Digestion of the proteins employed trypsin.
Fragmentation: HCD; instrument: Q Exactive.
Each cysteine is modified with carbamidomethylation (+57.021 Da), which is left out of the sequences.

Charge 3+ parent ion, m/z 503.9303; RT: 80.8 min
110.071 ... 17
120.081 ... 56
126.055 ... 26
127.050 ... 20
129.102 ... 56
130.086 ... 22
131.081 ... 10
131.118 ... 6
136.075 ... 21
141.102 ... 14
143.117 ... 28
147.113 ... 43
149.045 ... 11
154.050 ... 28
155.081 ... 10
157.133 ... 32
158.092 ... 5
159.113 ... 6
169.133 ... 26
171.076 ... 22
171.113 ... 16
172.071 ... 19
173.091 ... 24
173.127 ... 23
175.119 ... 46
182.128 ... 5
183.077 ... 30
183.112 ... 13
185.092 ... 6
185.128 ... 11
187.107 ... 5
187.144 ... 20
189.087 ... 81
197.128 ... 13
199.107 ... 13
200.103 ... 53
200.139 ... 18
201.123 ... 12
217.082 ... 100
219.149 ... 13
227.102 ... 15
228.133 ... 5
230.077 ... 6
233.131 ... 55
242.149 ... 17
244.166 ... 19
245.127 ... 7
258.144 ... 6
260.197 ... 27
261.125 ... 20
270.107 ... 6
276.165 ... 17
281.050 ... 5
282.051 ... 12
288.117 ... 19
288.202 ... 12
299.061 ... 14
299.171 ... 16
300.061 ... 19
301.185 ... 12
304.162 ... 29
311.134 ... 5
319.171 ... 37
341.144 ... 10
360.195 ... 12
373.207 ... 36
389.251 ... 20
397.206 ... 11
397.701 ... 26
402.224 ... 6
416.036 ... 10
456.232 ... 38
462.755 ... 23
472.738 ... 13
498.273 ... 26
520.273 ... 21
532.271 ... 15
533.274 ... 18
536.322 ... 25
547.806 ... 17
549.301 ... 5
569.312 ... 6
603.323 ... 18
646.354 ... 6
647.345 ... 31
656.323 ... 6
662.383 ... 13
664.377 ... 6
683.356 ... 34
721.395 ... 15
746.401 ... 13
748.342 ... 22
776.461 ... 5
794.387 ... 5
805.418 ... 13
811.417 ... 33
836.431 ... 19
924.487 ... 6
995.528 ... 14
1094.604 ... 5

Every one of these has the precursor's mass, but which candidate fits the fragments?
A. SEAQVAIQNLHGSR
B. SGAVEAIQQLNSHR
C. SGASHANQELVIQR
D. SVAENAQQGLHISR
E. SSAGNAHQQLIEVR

The answer is SEAQVAIQNLHGSR, option A. Tally of matched b and y ions: 15 for A, 4 for B, 2 for C, 3 for D and 1 for E.

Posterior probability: 99%
Fragment matches: imm H = 110.071; y1-NH3+ = 158.092; y1+ = 175.119; a2+ = 189.087; b2+ = 217.082; y2-NH3+ = 245.127; b3-H2O+ = 270.107; b3+ = 288.117; internal AQV = 299.171; y3+ = 319.171; y7-H2O++ = 397.206; y7-NH3++ = 397.701; y4+ = 456.232; y8++ = 462.755; y9++ = 498.273; y10++ = 547.806; y5+ = 569.312; y11-NH3++ = 603.323; y12++ = 647.345; y6+ = 683.356; y7-NH3+ = 794.387; y7+ = 811.417; y8+ = 924.487; y9+ = 995.528; y10+ = 1094.604
Probable co-eluting peptide: KATPEEM[+15.9949]SVFPEK (3+), giving y1+ = 147.113; b2+ = 200.139; b3+ = 301.185; y3+ = 373.207; y4+ = 520.273; b6+ = 656.323